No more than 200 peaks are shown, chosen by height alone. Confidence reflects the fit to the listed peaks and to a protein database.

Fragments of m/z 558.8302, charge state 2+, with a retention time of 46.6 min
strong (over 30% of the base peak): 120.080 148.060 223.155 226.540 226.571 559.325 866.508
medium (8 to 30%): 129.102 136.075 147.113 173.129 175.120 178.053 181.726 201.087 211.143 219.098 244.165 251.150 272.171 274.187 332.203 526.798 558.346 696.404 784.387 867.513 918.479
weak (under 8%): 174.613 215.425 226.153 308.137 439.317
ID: HIAVPLPDVR (90%)
Modifications: none
Monoisotopic mass: 1115.6451 Da
Precursor error: +0.6 ppm
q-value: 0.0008
Order not fixed by the main ion series: H1-I2, A3-V4, P5-D8
Fragment ions: 175.120 is y1, 223.155 is a2, 251.150 is b2, 274.187 is y2, 696.404 is y6, 866.508 is y8, 867.513 is y8+i

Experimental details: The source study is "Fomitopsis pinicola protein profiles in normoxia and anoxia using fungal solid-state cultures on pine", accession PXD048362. The sample comes from Fomitopsis pinicola. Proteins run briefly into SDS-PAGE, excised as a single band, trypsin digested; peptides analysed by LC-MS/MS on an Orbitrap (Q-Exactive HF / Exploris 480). enzyme=trypsin. Data were collected on Orbitrap Exploris 480.